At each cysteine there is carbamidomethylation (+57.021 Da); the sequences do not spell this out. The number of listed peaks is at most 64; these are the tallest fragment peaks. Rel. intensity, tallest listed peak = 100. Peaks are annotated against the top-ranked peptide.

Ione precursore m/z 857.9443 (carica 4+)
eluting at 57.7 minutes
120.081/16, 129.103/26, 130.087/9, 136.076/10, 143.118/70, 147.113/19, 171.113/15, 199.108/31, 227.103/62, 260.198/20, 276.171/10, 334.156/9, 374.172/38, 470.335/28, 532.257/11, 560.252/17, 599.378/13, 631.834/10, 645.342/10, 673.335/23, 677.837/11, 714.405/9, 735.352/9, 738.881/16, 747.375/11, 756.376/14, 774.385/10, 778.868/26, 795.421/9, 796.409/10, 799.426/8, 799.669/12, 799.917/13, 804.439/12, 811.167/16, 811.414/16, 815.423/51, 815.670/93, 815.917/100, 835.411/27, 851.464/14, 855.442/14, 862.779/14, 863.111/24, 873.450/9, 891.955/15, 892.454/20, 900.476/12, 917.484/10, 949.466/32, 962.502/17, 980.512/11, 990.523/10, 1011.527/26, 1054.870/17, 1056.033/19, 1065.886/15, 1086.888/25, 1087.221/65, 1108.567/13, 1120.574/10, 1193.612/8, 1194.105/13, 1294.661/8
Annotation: 143.118 a2; 1087.221 y27(3+) M+1; 815.423 b14-NH3(2+); 374.172 int PEF; 949.466 y16(2+); 470.335 y4; 835.411 y14(2+); 778.868 y13(2+); 129.103 y1-H2O; 1011.527 y25(3+); 1086.888 y27(3+); 863.111 y22(3+) M+1; 673.335 int PEFWL; 260.198 y2; 892.454 y15(2+) M+1; 147.113 y1; 560.252 int PEFW; 962.502 y24(3+); 120.081 imm(F); 171.113 b2; 891.955 y15(2+); 851.464 y7; 862.779 y22(3+); 599.378 y5; 1194.105 y20(2+) M+1; 1108.567 y9; 900.476 y23(3+); 677.837 y11(2+); 980.512 y8; 774.385 int PEFWLT; 130.087 y1-NH3; 735.352 y12(2+); 714.405 y6; 1193.612 y20(2+)
Rank 1: GIPEFWLTVFKNVDLLSDM[+15.9949]VQEHDEPILK 99%
Mods: oxidation on M19; Theoretical neutral mass: 3427.7374 Da; Share of listed intensity explained: 56%; Backbone bonds with an ion: 20 of 28; Protein: Nucleosome assembly protein 1-like 1 (NAP1L1, P55209); Protein positions: 166-194; Species: Homo sapiens; Measured neutral mass: 3427.748 Da; Residues the ladder does not order: G1-I2, P3-E4, T8-V9, F10-V13, M19-V20, P26-I27

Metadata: In terms of species, the sample is from Homo sapiens. Peptides were generated by digestion with trypsin. Ion dissociation was performed by HCD.